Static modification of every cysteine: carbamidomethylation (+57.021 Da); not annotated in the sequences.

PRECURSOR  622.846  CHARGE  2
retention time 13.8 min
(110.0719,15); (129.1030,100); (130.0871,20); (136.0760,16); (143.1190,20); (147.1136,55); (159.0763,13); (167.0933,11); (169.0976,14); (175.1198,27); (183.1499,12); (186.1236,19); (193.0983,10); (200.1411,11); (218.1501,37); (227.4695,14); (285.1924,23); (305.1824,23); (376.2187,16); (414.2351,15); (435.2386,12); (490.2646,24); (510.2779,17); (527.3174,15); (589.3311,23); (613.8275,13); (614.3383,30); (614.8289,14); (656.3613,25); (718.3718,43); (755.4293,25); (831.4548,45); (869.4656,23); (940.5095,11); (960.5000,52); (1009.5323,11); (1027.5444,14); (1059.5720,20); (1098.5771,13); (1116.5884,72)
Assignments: 129.1030 [y_1-H2O] | 130.0871 [y_1-NH3] | 147.1136 [y_1] | 159.0763 [int(AS)] | 169.0976 [b_2-NH3] | 186.1236 [b_2] | 200.1411 [y_2-H2O] | 218.1501 [y_2] | 285.1924 [b_3] | 305.1824 [y_3] | 376.2187 [y_4] | 414.2351 [b_4] | 435.2386 [b_8(2+)] | 490.2646 [y_5] | 527.3174 [b_5] | 589.3311 [y_6] | 614.3383 [precursor-NH3(2+)] | 656.3613 [b_6] | 718.3718 [y_7] | 755.4293 [b_7] | 831.4548 [y_8] | 869.4656 [b_8] | 940.5095 [b_9] | 960.5000 [y_9] | 1009.5323 [b_10-H2O] | 1027.5444 [b_10] | 1059.5720 [y_10] | 1098.5771 [b_11] | 1116.5884 [y_11]
Match: KGVEIEVNASAK (99%)
Calculated mass: 1243.6772 Da; Stretches of unproven order: none

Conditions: Proteins were cut into peptides with trypsin. Acquisition: HCD on Q Exactive HF.